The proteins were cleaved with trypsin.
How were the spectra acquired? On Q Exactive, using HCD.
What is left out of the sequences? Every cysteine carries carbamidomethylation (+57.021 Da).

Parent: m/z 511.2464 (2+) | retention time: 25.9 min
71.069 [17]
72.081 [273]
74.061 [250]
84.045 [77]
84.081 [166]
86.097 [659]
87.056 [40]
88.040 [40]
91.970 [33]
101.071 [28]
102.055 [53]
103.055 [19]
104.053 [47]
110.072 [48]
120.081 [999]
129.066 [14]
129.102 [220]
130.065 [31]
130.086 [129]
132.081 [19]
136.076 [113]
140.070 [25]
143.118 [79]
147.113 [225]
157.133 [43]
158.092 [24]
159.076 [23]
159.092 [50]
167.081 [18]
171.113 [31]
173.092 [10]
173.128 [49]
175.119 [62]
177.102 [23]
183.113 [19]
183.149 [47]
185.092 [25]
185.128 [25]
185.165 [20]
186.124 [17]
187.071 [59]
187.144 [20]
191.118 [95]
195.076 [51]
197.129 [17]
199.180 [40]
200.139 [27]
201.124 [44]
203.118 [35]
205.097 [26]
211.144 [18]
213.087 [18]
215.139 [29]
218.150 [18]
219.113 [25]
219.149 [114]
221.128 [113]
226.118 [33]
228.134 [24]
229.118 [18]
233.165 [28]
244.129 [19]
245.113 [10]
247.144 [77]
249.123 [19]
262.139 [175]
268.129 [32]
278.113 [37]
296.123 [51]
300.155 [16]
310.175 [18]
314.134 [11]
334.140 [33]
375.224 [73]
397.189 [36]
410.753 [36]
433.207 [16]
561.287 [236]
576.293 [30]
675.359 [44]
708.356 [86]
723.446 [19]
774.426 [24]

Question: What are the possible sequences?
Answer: (pyro)-QTTFGELDK
Confidence in the match: 99%

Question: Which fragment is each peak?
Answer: 147.113 = y1, 262.139 = y2, 375.224 = y3, 561.287 = y5, 708.356 = y6, 213.087 = b2, 314.134 = b3, 129.102 = y1-H2O, 130.086 = y1-NH3, 244.129 = y2-H2O, 245.113 = y2-NH3, 195.076 = b2-H2O, 296.123 = b3-H2O, 84.045 = a1, 185.092 = a2, 159.076 = int GE-CO, 177.102 = int FG-CO, 187.071 = int GE, 201.124 = int LD-CO, 205.097 = int FG, 221.128 = int TF-CO, 229.118 = int LD, 249.123 = int TF, 300.155 = int GEL, 334.140 = int FGE, 74.061 = T immonium, 84.081 = K-NH3 immonium, 86.097 = L/I immonium, 88.040 = D immonium, 101.071 = Q immonium, 102.055 = E immonium, 120.081 = F immonium

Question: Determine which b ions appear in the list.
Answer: b2 and b3.

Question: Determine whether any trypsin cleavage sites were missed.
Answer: No, none.